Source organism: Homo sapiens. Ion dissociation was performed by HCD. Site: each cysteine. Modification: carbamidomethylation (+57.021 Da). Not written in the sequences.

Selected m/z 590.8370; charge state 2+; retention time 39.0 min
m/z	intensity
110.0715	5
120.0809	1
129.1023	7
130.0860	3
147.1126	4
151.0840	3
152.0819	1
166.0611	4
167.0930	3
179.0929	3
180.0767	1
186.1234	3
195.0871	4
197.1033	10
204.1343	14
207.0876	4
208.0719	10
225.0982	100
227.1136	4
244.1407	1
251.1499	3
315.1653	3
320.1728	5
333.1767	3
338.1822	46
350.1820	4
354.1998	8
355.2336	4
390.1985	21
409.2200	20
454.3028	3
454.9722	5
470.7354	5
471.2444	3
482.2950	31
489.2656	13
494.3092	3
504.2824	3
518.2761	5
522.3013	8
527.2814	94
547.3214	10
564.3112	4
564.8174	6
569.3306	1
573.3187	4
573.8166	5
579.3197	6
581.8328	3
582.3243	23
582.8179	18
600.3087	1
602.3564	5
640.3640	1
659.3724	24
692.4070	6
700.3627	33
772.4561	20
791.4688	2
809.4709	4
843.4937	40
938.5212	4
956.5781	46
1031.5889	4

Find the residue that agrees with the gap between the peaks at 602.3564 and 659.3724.
The step is 57.0160; glycine (G) has residue mass 57.0215 and matches it.

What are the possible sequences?
SHLALGLVGEGK (prob. 99%)

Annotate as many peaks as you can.
110.0715 (imm. H), 129.1023 (y_1-H2O), 130.0860 (y_1-NH3), 147.1126 (y_1), 186.1234 (y_2-H2O), 197.1033 (a_2), 204.1343 (y_2), 207.0876 (b_2-H2O), 225.0982 (b_2), 251.1499 (internal HL), 315.1653 (y_3-H2O), 320.1728 (b_3-H2O), 333.1767 (y_3), 338.1822 (b_3), 355.2336 (internal LALG), 390.1985 (y_4), 409.2200 (b_4), 489.2656 (y_5), 494.3092 (a_5), 522.3013 (b_5), 547.3214 (y_11++), 579.3197 (b_6), 581.8328 (prec-H2O++), 582.3243 (prec-NH3++), 602.3564 (y_6), 659.3724 (y_7), 692.4070 (b_7), 772.4561 (y_8), 843.4937 (y_9), 956.5781 (y_10)

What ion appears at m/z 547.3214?
At m/z 547.3214 the ion is y_11++, which denotes the last 11 residues (HLALGLVGEGK), charge 2+.

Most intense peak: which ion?
The ion b_2 accounts for m/z 225.0982: the first 2 residues (SH), charge 1+.